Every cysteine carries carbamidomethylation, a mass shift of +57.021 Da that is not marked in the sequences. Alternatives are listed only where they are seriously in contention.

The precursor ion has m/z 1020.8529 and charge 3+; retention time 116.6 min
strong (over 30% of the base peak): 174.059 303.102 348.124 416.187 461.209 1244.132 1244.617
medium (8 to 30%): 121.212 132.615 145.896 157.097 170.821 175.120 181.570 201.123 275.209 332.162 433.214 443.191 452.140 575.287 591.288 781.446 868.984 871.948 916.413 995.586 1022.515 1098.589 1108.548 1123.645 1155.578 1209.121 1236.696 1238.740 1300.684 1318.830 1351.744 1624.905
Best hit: TMDILASLATSVDKGECLGGSTLSLLHDR
P(correct): 0.90
Modifications: only the fixed ones; Molecular formula: C128H218N36O46S2; Mass error: +3.3 ppm; Cleavages seen: 8 of 28; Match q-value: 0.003; Source protein: Gamma-tubulin complex component 2 (TUBGCP2, Q9BSJ2); Residues: 334-362; Protein's organism: Homo sapiens; Precursor neutral mass: 3059.537 Da
Assigned peaks: y1 175.12, b3 348.12, a4 433.21, b4 461.21, y16^2+ 871.95, y19^2+ 1022.52, y10 1098.59, y21^2+ 1108.55, y24^2+ 1244.13, y25^2+ 1300.68

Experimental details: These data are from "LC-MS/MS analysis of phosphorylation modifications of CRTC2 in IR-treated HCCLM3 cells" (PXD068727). The biological source of the sample is Homo sapiens. The sample was digested using trypsin. Spectra were recorded on Orbitrap Eclipse using HCD fragmentation.